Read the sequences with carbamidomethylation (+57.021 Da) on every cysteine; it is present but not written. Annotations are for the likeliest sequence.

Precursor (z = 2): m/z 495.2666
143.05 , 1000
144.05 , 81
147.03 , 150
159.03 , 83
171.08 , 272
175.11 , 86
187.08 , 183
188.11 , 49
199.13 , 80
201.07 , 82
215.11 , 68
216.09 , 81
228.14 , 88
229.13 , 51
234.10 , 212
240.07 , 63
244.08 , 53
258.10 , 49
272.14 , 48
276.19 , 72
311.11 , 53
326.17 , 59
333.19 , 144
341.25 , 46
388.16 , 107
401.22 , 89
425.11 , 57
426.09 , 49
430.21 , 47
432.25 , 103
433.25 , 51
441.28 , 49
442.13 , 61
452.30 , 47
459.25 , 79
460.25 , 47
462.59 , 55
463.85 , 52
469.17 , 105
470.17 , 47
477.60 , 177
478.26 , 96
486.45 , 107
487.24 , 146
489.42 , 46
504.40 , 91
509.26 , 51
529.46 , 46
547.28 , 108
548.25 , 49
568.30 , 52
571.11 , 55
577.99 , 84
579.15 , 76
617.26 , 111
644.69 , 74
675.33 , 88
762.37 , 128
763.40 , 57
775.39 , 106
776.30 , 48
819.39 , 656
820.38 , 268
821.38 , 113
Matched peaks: 143.05: a2 | 819.39: y8 | 171.08: b2 | 820.38: y8+i | 234.10: y2 | 147.03: y1 | 333.19: y3 | 762.37: y7 | 547.28: y5 | 486.45: precursor-H2O²⁺ | 432.25: y4 | 228.14: b3 | 675.33: y6 | 216.09: y2-H2O | 425.11: b5-H2O | 763.40: y7+i | 548.25: y5+i
First choice: GLGSQDVVSK (confidence 0.99)
PTMs: none | Molecular formula: C41H72N12O16 | Backbone bonds with an ion: 8 of 9 | Taxon: Homo sapiens | Order taken from the database: G1-L2

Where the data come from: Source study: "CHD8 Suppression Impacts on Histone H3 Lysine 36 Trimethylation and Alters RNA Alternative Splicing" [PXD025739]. Sample source (organism): Homo sapiens. Sample conditions: strain: iPSC-derived neural progenitor line GM8330-8; material: nuclear fraction; treatment: CHD8 immunoprecipitation (antibody NB100-60417, N-terminal); extract: co-immunoprecipitate, in-gel trypsin digest. Digestion was done with trypsin. These are HCD spectra acquired on Orbitrap Fusion. Fragment masses are of low resolution, good to about 0.5 m/z.